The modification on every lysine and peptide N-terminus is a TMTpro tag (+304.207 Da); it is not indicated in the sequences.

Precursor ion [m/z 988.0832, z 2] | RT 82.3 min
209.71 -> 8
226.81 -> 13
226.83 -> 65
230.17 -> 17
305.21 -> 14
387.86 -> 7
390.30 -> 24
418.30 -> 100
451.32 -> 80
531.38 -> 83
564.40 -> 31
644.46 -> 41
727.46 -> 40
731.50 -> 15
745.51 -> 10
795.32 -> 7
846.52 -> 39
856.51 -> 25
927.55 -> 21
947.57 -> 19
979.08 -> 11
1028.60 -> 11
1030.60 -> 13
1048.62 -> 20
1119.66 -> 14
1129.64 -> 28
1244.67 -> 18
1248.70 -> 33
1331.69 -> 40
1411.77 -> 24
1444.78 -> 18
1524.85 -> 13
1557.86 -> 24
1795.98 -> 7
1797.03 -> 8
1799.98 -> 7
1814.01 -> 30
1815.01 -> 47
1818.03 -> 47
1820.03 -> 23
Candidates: {"LIISDTTAEYLK": 0.99}
Modified residues: only the fixed ones
Molecular formula: C78[13C]14H153N15[15N]4O27
Calculated mass: 1974.1534 Da
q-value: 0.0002
Source protein: Cell shape-determining protein MreB (mreB, Q6MMA0)
Protein's organism: Bdellovibrio bacteriovorus
Peak identities:
209.71 -> 8 = none
226.81 -> 13 = none
226.83 -> 65 = none
230.17 -> 17 = none
305.21 -> 14 = whole tag
387.86 -> 7 = none
390.30 -> 24 = a1
418.30 -> 100 = b1
451.32 -> 80 = y1
531.38 -> 83 = b2
564.40 -> 31 = y2
644.46 -> 41 = b3
727.46 -> 40 = y3
731.50 -> 15 = b4
745.51 -> 10 = none
795.32 -> 7 = none
846.52 -> 39 = b5
856.51 -> 25 = y4
927.55 -> 21 = y5
947.57 -> 19 = b6
979.08 -> 11 = precursor-H2O++
1028.60 -> 11 = y6
1030.60 -> 13 = b7-H2O
1048.62 -> 20 = b7
1119.66 -> 14 = b8
1129.64 -> 28 = y7
1244.67 -> 18 = y8
1248.70 -> 33 = b9
1331.69 -> 40 = y9
1411.77 -> 24 = b10
1444.78 -> 18 = y10
1524.85 -> 13 = b11
1557.86 -> 24 = y11
1795.98 -> 7 = none
1797.03 -> 8 = none
1799.98 -> 7 = none
1814.01 -> 30 = none
1815.01 -> 47 = none
1818.03 -> 47 = none
1820.03 -> 23 = none

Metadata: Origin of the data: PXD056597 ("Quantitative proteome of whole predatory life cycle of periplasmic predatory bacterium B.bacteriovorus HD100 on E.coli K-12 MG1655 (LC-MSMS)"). Origin (species): Bdellovibrio bacteriovorus HD100. Sample conditions: strain: HD100 and K-12 MG1655; material: cell pellet; genotype: wild type; medium: Ca/HEPES buffer. Proteins were digested with trypsin. Run on Orbitrap Fusion Lumos.